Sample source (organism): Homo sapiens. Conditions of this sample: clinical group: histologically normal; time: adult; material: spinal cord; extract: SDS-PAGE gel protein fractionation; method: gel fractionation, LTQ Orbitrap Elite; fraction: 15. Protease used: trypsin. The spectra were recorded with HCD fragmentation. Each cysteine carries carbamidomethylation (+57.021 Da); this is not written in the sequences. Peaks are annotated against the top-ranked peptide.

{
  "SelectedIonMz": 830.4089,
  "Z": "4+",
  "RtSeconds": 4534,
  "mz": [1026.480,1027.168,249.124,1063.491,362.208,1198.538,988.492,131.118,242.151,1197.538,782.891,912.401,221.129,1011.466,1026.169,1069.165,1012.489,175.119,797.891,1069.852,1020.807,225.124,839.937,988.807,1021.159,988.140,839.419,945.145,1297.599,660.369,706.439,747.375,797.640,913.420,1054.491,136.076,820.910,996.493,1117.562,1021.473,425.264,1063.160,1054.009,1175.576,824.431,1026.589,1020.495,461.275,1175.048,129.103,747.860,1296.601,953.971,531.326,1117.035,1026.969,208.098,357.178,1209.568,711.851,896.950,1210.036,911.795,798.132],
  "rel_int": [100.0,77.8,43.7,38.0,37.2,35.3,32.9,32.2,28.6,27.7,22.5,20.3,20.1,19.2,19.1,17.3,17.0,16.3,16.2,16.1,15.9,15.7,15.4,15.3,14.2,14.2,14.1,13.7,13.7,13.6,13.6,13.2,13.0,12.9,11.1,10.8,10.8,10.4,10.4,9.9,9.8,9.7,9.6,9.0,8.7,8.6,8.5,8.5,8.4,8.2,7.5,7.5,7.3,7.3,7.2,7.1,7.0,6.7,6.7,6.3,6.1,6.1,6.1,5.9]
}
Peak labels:
175.12	y1+
531.33	y5+
660.37	y6+
711.85	y12++
747.38	y13++
782.89	y14++
839.42	y15++
896.95	y16++
953.97	y17++
1054.01	y19++
1175.05	y21++
945.15	y25+++
988.14	y26+++
1026.48	y27+++
1069.17	y28+++
242.15	b2+
357.18	b3+
225.12	b2-NH3+
136.08	imm(Y)
Top hit: LQDETNLRLEAENN[Deamidated]LAAYRQEADEATLAR
Confidence: probable
Could also be: LQDETNLRLEAEN[Deamidated]NLAAYRQEADEATLAR - outside chance
These differ only in where the modification sits.
Mods: deamidation on N14 | Backbone bonds with an ion: 15 of 28 | Source protein: Glial fibrillary acidic protein (GFAP, P14136) | Location: 155-183 | Protein's organism: Homo sapiens | Stretches of unproven order: T5-R8, L9-E10, A11-E12, Y18-D23, A25-A28